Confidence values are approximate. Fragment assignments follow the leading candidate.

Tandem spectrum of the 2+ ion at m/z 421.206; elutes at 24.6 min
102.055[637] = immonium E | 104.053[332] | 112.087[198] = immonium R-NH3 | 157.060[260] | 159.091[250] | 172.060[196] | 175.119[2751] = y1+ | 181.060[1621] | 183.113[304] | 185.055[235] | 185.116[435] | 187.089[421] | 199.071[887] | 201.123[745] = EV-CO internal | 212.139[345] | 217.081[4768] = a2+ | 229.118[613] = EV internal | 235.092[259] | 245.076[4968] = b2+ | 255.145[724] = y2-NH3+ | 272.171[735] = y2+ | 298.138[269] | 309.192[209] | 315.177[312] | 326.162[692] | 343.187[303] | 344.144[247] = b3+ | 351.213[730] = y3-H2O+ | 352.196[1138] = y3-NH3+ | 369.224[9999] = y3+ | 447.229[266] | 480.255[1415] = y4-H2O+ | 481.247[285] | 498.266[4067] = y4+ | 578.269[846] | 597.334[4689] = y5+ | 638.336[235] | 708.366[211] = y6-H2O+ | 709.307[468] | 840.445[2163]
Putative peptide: DEVEPPR, secure
PTMs: none | Theoretical neutral mass: 840.3977 Da | Protein: Titin (Ttn, A2ASS6) | Location: 24325-24331 | Residues the ladder does not order: D1-E2

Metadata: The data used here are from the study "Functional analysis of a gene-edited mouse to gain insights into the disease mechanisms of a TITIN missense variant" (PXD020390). Origin (species): Mus musculus. Experimental condition: material: heart. Proteolytic enzyme: trypsin. The peptides were measured on Q Exactive.